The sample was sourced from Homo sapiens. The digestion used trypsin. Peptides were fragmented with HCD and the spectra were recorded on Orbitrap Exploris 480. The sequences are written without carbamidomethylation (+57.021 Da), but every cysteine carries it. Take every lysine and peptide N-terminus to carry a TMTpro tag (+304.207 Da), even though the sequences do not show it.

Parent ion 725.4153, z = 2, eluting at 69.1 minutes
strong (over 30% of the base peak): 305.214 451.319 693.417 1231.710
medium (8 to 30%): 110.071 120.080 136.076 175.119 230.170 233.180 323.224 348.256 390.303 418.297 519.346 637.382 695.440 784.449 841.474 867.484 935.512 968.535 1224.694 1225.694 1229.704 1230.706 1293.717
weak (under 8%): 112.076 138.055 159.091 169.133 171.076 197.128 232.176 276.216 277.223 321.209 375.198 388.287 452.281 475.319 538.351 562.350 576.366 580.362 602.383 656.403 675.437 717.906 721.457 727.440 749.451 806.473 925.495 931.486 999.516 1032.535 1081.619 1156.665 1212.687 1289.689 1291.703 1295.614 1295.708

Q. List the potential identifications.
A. LTM[Oxidation]FGEK
ID confidence: 99%
Not ruled out: none in contention

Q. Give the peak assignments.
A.
mz,ion
120.080,imm. F
305.214,cleaved tag
390.303,a1
418.297,b1
451.319,y1
519.346,b2
562.350,y2-18
580.362,y2
602.383,b3-64
637.382,y3
693.417,precursor-64^2
749.451,b4-64
784.449,y4
806.473,b5-64
867.484,y5-64
931.486,y5
935.512,b6-64
968.535,y6-64
999.516,b6
1032.535,y6